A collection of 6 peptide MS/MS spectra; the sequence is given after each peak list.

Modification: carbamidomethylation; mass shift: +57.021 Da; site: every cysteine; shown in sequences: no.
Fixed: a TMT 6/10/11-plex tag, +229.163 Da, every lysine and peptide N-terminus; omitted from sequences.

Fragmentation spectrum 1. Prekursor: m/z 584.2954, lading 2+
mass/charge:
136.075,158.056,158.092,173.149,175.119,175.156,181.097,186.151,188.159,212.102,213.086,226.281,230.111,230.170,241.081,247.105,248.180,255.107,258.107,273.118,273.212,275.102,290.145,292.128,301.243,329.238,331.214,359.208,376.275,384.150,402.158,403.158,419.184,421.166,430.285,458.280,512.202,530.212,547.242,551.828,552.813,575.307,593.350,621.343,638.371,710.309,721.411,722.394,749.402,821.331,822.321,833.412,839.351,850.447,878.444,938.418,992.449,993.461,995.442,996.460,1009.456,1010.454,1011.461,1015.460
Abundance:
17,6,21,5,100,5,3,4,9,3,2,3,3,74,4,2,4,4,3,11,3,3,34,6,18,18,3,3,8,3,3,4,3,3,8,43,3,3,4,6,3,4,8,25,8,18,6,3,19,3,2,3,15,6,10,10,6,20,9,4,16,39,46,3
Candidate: VEYQEDR
Probability: 99%
Could also be: none
Precursor mass error: -0.7 ppm
Labelled peaks: Y immonium at 136.075, y1-NH3 at 158.092, y1 at 175.119, int QE-CO at 230.111, whole tag at 230.170, int QE at 258.107, y2-NH3 at 273.118, y2 at 290.145, int YQ at 292.128, a1 at 301.243, b1 at 329.238, y3-NH3 at 402.158, y3 at 419.184, a2 at 430.285, b2 at 458.280, y4 at 547.242, a3 at 593.350, b3 at 621.343, y5 at 710.309, a4 at 721.411, b4 at 749.402, y6-NH3 at 822.321, y6 at 839.351, a5 at 850.447, b5 at 878.444, b6 at 993.461

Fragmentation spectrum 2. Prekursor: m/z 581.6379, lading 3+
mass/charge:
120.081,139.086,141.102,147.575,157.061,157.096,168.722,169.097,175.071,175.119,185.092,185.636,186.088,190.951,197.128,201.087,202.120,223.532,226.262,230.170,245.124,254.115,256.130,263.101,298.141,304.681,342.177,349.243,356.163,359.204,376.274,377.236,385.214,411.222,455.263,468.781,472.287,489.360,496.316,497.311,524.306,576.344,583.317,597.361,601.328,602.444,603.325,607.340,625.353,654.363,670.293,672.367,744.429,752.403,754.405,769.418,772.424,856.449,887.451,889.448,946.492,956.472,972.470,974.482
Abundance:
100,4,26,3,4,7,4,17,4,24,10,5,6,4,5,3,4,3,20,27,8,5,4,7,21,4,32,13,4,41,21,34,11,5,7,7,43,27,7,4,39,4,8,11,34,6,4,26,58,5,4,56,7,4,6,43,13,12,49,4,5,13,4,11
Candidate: FFTFDSPAELPSR
Probability: 99%
Could also be: none
Precursor mass error: +2.3 ppm
Labelled peaks: F immonium at 120.081, int PA-CO at 141.102, int SP-CO at 157.096, int PA at 169.097, y1 at 175.119, int SP at 185.092, int AE at 201.087, whole tag at 230.170, y2-NH3 at 245.124, int SPA at 256.130, int FD at 263.101, int PAE at 298.141, y3-NH3 at 342.177, a1 at 349.243, y3 at 359.204, b1 at 377.236, y7++ at 385.214, int PAEL at 411.222, y4-NH3 at 455.263, y4 at 472.287, a2 at 496.316, b2 at 524.306, y5-H2O at 583.317, a3 at 597.361, y5 at 601.328, b3-H2O at 607.340, b3 at 625.353, y6-H2O at 654.363, y6 at 672.367, a4 at 744.429, b4-H2O at 754.405, y7 at 769.418, b4 at 772.424, y8 at 856.449, b5 at 887.451, a6 at 946.492, b6-H2O at 956.472, b6 at 974.482

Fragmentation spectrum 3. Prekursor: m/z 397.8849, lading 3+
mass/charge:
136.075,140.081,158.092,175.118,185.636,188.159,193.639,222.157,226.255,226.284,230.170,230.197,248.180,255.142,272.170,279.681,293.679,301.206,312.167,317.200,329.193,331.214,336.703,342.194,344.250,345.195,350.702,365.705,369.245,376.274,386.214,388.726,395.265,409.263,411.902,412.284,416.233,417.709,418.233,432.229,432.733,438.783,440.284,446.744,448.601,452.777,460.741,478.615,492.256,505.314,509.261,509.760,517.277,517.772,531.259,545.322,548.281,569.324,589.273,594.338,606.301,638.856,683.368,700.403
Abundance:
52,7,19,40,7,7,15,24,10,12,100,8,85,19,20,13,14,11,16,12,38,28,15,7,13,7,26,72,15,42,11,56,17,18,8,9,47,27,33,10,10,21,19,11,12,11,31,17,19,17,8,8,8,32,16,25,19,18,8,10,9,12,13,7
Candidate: RAENYGPR
Probability: 99%
Could also be: none
Precursor mass error: -2.5 ppm
Labelled peaks: Y immonium at 136.075, y1-NH3 at 158.092, y1 at 175.118, b1++ at 193.639, whole tag at 230.170, y2-NH3 at 255.142, y2 at 272.170, b3++ at 293.679, y3-NH3 at 312.167, y3 at 329.193, b4++ at 350.702, b5++ at 432.229, b5++ isotope at 432.733, b2-NH3 at 440.284, b6++ at 460.741, y4 at 492.256, b7++ at 509.261, b7++ isotope at 509.760, b3-NH3 at 569.324, y5-NH3 at 589.273, y5 at 606.301, b4-NH3 at 683.368, b4 at 700.403

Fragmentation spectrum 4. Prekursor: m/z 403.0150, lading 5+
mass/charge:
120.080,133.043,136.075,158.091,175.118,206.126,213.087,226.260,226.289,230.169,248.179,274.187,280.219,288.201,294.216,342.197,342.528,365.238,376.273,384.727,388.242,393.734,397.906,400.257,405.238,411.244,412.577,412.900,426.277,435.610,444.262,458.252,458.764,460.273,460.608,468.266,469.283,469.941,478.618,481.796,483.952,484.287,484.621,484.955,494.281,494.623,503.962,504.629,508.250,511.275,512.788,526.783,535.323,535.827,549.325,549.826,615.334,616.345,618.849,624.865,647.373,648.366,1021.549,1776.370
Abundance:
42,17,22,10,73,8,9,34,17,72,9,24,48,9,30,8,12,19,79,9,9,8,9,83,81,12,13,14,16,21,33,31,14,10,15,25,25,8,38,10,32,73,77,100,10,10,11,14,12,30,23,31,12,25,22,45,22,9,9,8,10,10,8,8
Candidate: TGLREEHLACFGHVR
Probability: 99%
Could also be: none
Precursor mass error: -1.7 ppm
Labelled peaks: F immonium at 120.080, C(cam) immonium at 133.043, y1-NH3 at 158.091, y1 at 175.118, y3++ at 206.126, whole tag at 230.169, y2 at 274.187, b5-H2O++ at 384.727, b2 at 388.242, b5++ at 393.734, y3 at 411.244, b9+++ at 412.900, b6++ at 458.252, y4 at 468.266, b7++ at 526.783, y5 at 615.334, b9++ at 618.849

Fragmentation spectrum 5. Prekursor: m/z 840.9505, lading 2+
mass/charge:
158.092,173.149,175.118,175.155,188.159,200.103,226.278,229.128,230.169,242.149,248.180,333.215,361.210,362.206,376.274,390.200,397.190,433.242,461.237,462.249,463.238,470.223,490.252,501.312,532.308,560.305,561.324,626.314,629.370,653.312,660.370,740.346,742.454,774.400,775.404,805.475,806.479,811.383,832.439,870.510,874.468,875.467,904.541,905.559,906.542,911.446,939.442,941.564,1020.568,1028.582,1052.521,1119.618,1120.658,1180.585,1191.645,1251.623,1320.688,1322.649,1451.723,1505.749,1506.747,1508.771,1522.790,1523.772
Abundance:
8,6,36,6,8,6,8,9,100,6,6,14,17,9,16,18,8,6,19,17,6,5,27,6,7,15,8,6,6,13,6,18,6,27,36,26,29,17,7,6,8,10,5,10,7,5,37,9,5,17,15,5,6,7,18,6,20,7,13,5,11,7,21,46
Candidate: MEYSAQLQAALAR
Probability: 99%
Could also be: none
Precursor mass error: -0.2 ppm
Labelled peaks: y1-NH3 at 158.092, y1 at 175.118, y2-NH3 at 229.128, whole tag at 230.169, a1 at 333.215, b1 at 361.210, b2 at 490.252, y5 at 501.312, y6 at 629.370, b3 at 653.312, b4 at 740.346, y7 at 742.454, b5 at 811.383, parent-NH3++ at 832.439, y8 at 870.510, a6 at 911.446, b6 at 939.442, y10 at 1028.582, b7 at 1052.521, b8 at 1180.585, y11 at 1191.645, b9 at 1251.623, y12 at 1320.688, b10 at 1322.649

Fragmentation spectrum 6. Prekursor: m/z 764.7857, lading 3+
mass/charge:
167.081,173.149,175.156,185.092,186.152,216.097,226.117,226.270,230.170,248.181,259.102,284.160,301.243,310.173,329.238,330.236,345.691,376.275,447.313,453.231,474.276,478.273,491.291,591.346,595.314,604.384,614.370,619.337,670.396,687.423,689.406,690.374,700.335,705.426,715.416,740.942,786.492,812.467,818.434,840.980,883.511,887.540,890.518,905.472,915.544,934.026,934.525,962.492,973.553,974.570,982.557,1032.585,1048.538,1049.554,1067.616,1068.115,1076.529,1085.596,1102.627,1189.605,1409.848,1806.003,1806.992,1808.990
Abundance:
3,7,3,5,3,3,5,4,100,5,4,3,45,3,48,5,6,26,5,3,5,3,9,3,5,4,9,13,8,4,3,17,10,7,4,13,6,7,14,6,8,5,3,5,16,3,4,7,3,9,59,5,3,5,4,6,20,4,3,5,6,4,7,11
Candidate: VPSVAEAPQLRPAGTAAAK
Probability: 99%
Could also be: none
Precursor mass error: -0.6 ppm
Labelled peaks: int PS-H2O at 167.081, int PS at 185.092, int PQ at 226.117, whole tag at 230.170, int PSV at 284.160, a1 at 301.243, b1 at 329.238, y1 at 376.275, y2 at 447.313, b11++ at 689.406, y12++ at 705.426, y13++ at 740.942, b6 at 812.467, y15++ at 840.980, b7 at 883.511, y16++ at 890.518, y8 at 915.544, y17++ at 934.026, y17++ isotope at 934.525, y18-H2O++ at 973.553, y18++ at 982.557, y12 at 1409.848

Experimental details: Sample from Homo sapiens. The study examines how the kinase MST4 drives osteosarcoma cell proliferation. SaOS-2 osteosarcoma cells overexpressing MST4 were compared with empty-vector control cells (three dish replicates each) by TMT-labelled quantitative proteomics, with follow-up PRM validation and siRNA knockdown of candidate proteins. Conditions of this sample: strain: SaOS-2; material: osteosarcoma cells; tmt mix: MST4 overexpression and empty vector control, three replicates each. The peptides result from digestion with trypsin. For these measurements the instrument was Orbitrap Fusion and fragmentation was done by HCD.